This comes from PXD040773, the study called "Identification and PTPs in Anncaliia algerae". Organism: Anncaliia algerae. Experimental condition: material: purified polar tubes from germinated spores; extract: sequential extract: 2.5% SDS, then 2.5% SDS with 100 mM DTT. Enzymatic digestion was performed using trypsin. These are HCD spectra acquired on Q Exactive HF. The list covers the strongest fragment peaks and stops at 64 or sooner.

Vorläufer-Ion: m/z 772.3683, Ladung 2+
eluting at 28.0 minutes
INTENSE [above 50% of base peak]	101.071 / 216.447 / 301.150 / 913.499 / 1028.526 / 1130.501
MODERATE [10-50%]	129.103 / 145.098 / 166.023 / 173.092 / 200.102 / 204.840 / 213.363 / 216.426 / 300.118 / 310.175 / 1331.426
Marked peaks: y2 +YK at 310.175, y9 at 1130.501, b2 +TA at 173.092, b3 +Q at 301.150, y1-H2O at 129.103, a2 at 145.098, immonium Q at 101.071
Proposed peptides:
1. TAQLSDFDDQLYK	0.90
Elemental formula: C68H102N16O25; Calculated mass: 1542.7202 Da; Mass error: +1.2 ppm; Intensity explained: 46%; From protein: serine--tRNA ligase (H312_03435, A0A059EWD4); Species: Anncaliia algerae